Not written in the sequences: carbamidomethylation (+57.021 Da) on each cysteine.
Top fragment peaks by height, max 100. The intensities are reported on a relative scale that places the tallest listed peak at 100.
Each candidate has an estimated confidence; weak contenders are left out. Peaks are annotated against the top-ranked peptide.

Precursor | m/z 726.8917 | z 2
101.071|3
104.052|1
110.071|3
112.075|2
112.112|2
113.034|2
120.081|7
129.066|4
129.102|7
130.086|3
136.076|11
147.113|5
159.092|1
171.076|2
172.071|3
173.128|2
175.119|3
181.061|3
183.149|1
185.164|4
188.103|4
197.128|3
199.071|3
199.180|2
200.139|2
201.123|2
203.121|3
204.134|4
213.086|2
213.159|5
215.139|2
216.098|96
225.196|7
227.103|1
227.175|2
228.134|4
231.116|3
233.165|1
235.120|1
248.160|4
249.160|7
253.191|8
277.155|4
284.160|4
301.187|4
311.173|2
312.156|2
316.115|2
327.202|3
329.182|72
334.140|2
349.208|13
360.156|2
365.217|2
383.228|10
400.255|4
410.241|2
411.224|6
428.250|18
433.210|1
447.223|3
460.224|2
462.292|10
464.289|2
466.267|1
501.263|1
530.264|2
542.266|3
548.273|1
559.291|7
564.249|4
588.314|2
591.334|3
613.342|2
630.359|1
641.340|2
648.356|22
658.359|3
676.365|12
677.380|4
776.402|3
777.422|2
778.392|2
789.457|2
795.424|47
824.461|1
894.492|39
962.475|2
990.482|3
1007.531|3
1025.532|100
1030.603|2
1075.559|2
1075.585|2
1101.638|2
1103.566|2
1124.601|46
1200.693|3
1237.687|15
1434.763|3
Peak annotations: 147.113 -> y1; 248.160 -> y2; 349.208 -> y3; 462.292 -> y4; 591.334 -> y5; 648.356 -> y6; 795.424 -> y7; 894.492 -> y8; 1025.532 -> y9; 1124.601 -> y10; 1237.687 -> y11; 676.365 -> y12++; 216.098 -> b2; 329.182 -> b3; 428.250 -> b4; 559.291 -> b5; 658.359 -> b6; 129.102 -> y1-H2O; 130.086 -> y1-NH3; 778.392 -> y7-NH3; 1007.531 -> y9-H2O; 199.071 -> b2-NH3; 311.173 -> b3-H2O; 312.156 -> b3-NH3; 410.241 -> b4-H2O; 411.224 -> b4-NH3; 542.266 -> b5-NH3; 188.103 -> a2; 301.187 -> a3; 400.255 -> a4; 185.164 -> int(LV-CO); 197.128 -> int(IT-H2O); 200.139 -> int(NL-CO); 203.121 -> int(VM-CO); 213.159 -> int(LV); 215.139 -> int(IT); 228.134 -> int(NL); 231.116 -> int(VM); 327.202 -> int(NLV); 334.140 -> int(FGE); 433.210 -> int(VFGE); 447.223 -> int(FGEI); 104.052 -> Imm-M; 120.081 -> Imm-F
Peptide: TNLVMVFGEITTK
Estimated confidence: 99%
Elemental formula: C65H109N15O20S | Intensity explained: 79% | Bonds covered: 12 of 12 | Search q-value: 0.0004

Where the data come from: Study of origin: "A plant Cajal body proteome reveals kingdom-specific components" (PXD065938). Sample species: Nicotiana benthamiana. Experimental condition: material: leaf nuclear fractions and isolated Cajal bodies; extract: fluorescence-activated sorted nuclei and particles, crosslink reversed; method: label-free, Orbitrap Exploris 480, top20 HCD; pooled peak list. The digest was prepared with trypsin. Fragment peaks have been charge-reduced to 1+ wherever their charge could be determined.